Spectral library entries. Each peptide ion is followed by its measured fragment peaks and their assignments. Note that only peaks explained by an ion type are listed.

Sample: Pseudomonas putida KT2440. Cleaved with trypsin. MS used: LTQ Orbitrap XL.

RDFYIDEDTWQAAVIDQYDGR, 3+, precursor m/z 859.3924
- 232.14 = 30 y2
- 638.29 = 37 y5
- 695.35 = 22 b5
- 753.32 = 71 y6
- 770.84 = 24 b12^2+
- 810.37 = 12 b6
- 866.40 = 100 y7
- 965.47 = 57 y8
- 1036.50 = 64 y9
- 1054.44 = 17 b8
- 1107.54 = 56 y10
- 1137.49 = 15 b9-H2O
- 1155.50 = 81 b9
- 1341.58 = 16 b10
P(correct): 99%